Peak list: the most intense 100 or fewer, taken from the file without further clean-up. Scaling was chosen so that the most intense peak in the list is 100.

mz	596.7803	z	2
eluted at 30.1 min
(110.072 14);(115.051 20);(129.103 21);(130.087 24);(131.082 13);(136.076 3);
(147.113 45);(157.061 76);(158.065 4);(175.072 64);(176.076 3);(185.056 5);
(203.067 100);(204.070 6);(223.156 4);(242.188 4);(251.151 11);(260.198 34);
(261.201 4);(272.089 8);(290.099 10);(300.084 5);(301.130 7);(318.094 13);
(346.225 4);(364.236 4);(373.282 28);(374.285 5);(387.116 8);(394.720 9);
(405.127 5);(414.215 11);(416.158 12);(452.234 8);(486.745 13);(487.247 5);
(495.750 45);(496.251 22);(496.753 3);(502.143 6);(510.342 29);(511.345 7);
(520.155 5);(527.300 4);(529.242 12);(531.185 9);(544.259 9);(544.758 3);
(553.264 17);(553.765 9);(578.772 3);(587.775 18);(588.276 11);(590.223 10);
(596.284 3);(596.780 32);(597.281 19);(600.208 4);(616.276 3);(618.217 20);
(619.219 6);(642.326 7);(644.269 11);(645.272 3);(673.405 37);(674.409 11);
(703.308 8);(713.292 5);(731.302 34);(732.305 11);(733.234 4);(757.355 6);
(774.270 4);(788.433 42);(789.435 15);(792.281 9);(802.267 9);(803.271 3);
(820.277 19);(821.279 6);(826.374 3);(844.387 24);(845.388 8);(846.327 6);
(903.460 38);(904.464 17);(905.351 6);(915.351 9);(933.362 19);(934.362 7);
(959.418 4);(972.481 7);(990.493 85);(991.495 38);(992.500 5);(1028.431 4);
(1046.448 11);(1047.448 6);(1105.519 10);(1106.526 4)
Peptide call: SDSDDYHLLK
Certainty: almost certain
Elemental formula: C51H77N13O20
Theoretical neutral mass: 1191.5408 Da
Explained intensity: 79%
Backbone bonds with an ion: 9 of 9
Observed mass: 1191.546 Da
Residues whose order the peaks leave open: none
Peak assignments:
| m/z | ion |
|---|---|
| 147.113 | y1 |
| 260.198 | y2 |
| 373.282 | y3 |
| 510.342 | y4 |
| 673.405 | y5 |
| 788.433 | y6 |
| 394.720 | y6²⁺ |
| 903.460 | y7 |
| 452.234 | y7²⁺ |
| 990.493 | y8 |
| 495.750 | y8²⁺ |
| 1105.519 | y9 |
| 553.264 | y9²⁺ |
| 203.067 | b2 |
| 290.099 | b3 |
| 405.127 | b4 |
| 520.155 | b5 |
| 820.277 | b7 |
| 933.362 | b8 |
| 1046.448 | b9 |
| 129.103 | y1-H2O |
| 130.087 | y1-NH3 |
| 242.188 | y2-H2O |
| 972.481 | y8-H2O |
| 486.745 | y8-H2O²⁺ |
| 544.259 | y9-H2O²⁺ |
| 185.056 | b2-H2O |
| 272.089 | b3-H2O |
| 387.116 | b4-H2O |
| 502.143 | b5-H2O |
| 802.267 | b7-H2O |
| 915.351 | b8-H2O |
| 1028.431 | b9-H2O |
| 175.072 | a2 |
| 792.281 | a7 |
| 587.775 | parent-H2O²⁺ |
| 596.780 | parent²⁺ |
| 223.156 | int HL-CO |
| 251.151 | int HL |
| 300.084 | int DSD-H2O |
| 301.130 | int YH |
| 318.094 | int DSD |
| 364.236 | int HLL |
| 414.215 | int YHL |
| 416.158 | int DYH |
| 527.300 | int YHLL |
| 529.242 | int DYHL |
| 531.185 | int DDYH |
| 110.072 | imm(H) |
| 136.076 | imm(Y) |
| 176.076 | a2 isotope |
| 204.070 | b2 isotope |
| 261.201 | y2 isotope |
| 374.285 | y3 isotope |
| 487.247 | y8-H2O²⁺ isotope |
| 496.251 | y8²⁺ isotope |
| 496.753 | y8²⁺ 2nd isotope |
| 511.345 | y4 isotope |
| 544.758 | y9-H2O²⁺ isotope |
| 553.765 | y9²⁺ isotope |
| 588.276 | parent-H2O²⁺ isotope |
| 597.281 | parent²⁺ isotope |
| 674.409 | y5 isotope |
| 789.435 | y6 isotope |
| 803.271 | b7-H2O isotope |
| 821.279 | b7 isotope |
| 904.464 | y7 isotope |
| 934.362 | b8 isotope |
| 991.495 | y8 isotope |
| 992.500 | y8 2nd isotope |
| 1047.448 | b9 isotope |
| 1106.526 | y9 isotope |

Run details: The sample material stems from Homo sapiens. Fragmentation technique: HCD.